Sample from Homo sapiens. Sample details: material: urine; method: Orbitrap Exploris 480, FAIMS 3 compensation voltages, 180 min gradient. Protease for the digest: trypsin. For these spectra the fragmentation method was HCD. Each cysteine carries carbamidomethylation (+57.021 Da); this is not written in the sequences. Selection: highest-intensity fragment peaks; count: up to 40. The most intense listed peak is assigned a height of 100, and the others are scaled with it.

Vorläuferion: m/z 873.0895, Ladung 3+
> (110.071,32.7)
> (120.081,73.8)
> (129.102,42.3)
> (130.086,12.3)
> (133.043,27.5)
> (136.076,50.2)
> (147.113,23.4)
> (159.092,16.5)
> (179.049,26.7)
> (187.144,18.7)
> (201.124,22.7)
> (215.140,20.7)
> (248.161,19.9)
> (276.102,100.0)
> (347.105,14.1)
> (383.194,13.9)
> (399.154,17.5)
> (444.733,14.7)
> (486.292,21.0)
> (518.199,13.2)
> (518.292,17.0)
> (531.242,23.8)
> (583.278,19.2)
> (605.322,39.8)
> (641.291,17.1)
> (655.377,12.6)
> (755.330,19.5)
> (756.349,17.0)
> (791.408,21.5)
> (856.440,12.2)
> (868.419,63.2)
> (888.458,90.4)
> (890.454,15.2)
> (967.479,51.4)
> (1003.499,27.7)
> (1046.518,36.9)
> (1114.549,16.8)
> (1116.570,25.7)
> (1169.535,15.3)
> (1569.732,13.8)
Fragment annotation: y1+ +K (147.113), y2+ +T (248.161), y6+ (518.292), y7+ +S (605.322), y8+ +W (791.408), y9+ +P (888.458), y9++ (444.733), y10+ +D (1003.499), y11+ +L (1116.570), b6+ (641.291), b7+ +N (755.330), b8+ +I (868.419), b9+ +V (967.479), b10+ +F (1114.549), y1-H2O+ (129.102), y1-NH3+ (130.086), a2+ (201.124), Imm-H (110.071), Imm-F (120.081), Imm-W (159.092)
Suggested sequence: N[Deamidated]ISSHTNIVFSNGELDPWSGGGVTK (prob. 90%)
Modified residues: deamidation on N1
Mass error: +0.4 ppm
Explained intensity: 57%
Backbone bonds with an ion: 13 of 24
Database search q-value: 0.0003
Species: Homo sapiens